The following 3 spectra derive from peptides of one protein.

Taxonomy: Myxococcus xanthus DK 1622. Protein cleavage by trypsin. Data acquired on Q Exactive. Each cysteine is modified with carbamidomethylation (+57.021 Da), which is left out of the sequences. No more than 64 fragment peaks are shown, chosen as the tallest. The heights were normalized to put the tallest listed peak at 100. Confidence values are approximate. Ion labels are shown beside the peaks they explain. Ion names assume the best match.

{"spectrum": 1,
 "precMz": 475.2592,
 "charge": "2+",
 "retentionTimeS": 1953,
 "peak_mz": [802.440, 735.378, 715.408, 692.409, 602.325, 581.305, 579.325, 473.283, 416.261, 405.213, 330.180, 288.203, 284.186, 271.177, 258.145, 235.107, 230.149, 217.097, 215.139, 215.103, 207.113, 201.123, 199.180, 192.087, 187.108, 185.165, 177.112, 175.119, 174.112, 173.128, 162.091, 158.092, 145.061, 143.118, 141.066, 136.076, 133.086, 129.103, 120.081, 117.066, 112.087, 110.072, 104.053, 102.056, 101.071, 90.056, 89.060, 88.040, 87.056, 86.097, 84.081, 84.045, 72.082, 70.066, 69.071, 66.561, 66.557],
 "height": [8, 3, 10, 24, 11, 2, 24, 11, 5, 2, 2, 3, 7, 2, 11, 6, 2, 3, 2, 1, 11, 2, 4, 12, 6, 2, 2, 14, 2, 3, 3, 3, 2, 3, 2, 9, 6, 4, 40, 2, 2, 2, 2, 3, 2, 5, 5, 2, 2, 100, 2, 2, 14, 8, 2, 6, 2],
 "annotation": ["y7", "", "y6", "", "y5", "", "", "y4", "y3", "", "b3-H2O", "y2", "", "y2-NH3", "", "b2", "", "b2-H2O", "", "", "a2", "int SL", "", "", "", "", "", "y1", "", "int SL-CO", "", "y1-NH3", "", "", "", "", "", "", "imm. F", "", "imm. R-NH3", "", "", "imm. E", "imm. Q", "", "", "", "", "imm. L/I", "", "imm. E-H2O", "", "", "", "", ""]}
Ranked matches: {"FSLEGQLR": "99%"}

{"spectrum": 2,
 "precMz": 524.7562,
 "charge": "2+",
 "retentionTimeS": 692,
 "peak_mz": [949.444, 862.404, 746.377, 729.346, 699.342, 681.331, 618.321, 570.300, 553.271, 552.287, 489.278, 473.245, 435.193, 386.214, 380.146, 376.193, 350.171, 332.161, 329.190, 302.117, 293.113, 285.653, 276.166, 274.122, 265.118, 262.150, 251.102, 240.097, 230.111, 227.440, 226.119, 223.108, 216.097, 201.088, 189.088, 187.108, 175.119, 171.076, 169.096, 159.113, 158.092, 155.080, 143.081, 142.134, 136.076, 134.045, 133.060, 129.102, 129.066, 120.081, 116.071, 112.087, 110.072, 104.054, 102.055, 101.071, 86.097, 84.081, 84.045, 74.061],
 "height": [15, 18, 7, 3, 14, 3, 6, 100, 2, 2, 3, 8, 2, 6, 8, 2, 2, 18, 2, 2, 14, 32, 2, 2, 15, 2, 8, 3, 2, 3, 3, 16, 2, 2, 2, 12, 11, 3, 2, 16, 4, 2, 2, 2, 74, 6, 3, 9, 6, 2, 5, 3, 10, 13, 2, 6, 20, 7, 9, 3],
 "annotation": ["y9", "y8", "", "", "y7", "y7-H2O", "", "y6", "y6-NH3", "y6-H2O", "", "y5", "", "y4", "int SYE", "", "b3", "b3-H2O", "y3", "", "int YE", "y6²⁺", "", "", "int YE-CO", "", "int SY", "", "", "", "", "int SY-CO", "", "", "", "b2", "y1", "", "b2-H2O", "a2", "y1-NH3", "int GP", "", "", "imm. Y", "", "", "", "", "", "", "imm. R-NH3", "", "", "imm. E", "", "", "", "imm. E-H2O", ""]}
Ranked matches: {"VSYEPSGPGR": "99%"}

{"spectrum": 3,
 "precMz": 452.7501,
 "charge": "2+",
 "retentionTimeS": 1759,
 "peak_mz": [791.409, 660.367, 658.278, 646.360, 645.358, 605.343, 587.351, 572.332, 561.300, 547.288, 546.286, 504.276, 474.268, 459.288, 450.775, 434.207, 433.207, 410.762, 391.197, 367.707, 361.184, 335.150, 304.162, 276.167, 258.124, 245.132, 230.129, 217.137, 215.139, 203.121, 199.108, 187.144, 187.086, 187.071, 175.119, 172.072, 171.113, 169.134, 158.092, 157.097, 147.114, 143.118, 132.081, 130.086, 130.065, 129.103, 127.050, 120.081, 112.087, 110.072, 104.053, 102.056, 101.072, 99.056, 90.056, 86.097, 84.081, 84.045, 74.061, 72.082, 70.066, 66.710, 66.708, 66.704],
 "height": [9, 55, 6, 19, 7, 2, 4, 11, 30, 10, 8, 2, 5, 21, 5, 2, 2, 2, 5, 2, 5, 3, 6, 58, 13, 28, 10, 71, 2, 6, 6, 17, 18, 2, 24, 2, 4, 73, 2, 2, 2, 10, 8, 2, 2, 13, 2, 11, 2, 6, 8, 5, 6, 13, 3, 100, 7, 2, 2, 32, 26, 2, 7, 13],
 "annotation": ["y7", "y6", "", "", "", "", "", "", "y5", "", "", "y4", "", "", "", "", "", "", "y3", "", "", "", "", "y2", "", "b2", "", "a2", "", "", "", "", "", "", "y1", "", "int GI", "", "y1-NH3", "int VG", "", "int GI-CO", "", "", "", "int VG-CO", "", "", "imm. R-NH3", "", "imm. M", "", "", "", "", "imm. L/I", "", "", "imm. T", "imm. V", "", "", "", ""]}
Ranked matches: {"LMVGIDTR": "99%"}

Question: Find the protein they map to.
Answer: Outer membrane protein, OMP85 family (MXAN_2323, Q1D9Y0).

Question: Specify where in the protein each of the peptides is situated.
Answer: VSYEPSGPGR (114-123), FSLEGQLR (197-204), LMVGIDTR (285-292).

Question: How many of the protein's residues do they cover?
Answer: The peptides cover 26 of the 487 residues, i.e. 5%.